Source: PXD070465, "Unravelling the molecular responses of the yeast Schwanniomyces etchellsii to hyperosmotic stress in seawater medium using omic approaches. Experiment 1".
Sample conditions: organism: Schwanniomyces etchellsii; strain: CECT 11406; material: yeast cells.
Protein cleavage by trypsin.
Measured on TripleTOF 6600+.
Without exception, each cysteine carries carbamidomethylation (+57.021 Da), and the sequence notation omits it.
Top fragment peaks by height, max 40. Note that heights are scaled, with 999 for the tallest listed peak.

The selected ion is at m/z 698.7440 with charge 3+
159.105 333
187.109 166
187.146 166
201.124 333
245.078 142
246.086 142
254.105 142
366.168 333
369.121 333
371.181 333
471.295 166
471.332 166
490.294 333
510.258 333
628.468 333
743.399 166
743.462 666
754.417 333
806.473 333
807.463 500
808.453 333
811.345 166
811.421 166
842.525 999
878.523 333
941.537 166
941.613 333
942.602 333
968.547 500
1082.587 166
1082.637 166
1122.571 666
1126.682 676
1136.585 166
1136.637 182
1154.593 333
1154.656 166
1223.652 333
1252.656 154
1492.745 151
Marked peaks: {"y7": 743.462, "y8": 842.525, "y9": 941.613, "y11": 1126.682, "b9": 968.547, "b10": 1082.587, "b11-NH3": 1136.585, "a2": 201.124}
Suggested sequence: LDKIQAAEVNAVVDVIGVLK (0.90)
Modifications: none
Formula: C94H164N24O29
Error: +0.3 ppm
Share of listed intensity explained: 31%
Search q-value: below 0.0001
Order not shown by the fragments: L1-V9, D14-K20